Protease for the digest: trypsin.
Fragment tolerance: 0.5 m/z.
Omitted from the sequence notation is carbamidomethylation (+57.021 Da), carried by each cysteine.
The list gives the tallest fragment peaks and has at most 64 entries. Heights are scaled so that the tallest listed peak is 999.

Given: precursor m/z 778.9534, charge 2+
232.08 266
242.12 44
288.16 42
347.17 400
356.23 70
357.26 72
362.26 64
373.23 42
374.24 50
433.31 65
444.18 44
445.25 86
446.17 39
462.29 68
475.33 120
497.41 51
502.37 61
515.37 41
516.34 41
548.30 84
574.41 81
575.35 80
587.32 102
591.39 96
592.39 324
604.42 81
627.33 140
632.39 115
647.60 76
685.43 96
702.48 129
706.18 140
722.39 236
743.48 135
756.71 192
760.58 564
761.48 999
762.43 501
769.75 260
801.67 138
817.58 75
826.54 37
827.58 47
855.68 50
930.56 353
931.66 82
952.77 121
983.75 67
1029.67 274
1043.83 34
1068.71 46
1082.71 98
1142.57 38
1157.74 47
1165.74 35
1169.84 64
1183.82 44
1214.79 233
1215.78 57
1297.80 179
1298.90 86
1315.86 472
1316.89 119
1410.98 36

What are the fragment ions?
374.24 y3 +NIK
475.33 y4 +T
574.41 y5 +V
702.48 y6 +Q
801.67 y7 +V
930.56 y8 +E
1029.67 y9 +V
515.37 y9++
1157.74 y10 +Q
1214.79 y11 +G
1315.86 y12 +T
722.39 y13++ +K
627.33 b6
855.68 b8 +EV
983.75 b9 +Q
1082.71 b10 +V
1183.82 b11 +T
592.39 b11++
1297.80 b12 +N
1410.98 b13 +I
706.18 b13++
356.23 y3-H2O
357.26 y3-NH3
685.43 y6-NH3
1165.74 b11-H2O
827.58 a8
931.66 y8 isotope
1215.78 y11 isotope
1298.90 b12 isotope
1316.89 y12 isotope

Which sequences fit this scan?
IKTGQVEVQVTNIK
Confidence in the match: very high, 99%

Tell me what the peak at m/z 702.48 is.
m/z: 702.48 | Ion: y6 | Description: the last 6 residues (QVTNIK), charge 1+

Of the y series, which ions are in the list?
y3, y4, y5, y6, y7, y8, y9, y10, y11, y12 and y13.